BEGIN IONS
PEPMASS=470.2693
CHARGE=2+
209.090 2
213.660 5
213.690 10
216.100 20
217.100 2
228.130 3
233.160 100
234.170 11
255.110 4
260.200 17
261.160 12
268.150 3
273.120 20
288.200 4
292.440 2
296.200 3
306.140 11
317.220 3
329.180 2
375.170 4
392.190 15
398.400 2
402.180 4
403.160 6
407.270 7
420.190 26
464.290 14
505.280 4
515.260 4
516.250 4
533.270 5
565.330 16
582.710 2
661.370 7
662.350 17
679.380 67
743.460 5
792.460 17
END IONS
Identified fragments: 679.380 -> y6; 420.190 -> int. NTGF; 216.100 -> int. NT; 273.120 -> int. NTG; 662.350 -> y6-NH3; 260.200 -> y2; 792.460 -> y7; 565.330 -> y5; 464.290 -> y4; 261.160 -> b2; 407.270 -> y3; 661.370 -> y6-H2O; 533.270 -> b5; 516.250 -> b5-NH3; 515.260 -> b5-H2O; 505.280 -> a5; 255.110 -> int. NTG-H2O; 329.180 -> int. INT
Peptide call: FINTGFIK
Confidence: confident
Could also be: none
PTMs: none
Monoisotopic mass: 938.5226 Da
Error: +1.6 ppm
Share of listed intensity explained: 57%
Cleavages seen: 6 of 7
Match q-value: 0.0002
Observed mass: 938.524 Da
Cleavage: one end was not made by the enzyme
Residues whose order the peaks leave open: I7-K8

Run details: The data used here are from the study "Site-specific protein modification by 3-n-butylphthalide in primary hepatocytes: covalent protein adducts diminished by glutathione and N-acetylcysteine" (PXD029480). The sample was sourced from Rattus norvegicus. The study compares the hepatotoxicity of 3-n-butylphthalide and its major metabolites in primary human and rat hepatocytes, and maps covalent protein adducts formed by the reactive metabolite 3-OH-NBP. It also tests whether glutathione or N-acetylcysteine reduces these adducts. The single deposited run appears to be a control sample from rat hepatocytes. Cleavage enzyme: trypsin. The instrument was Q Exactive HF-X.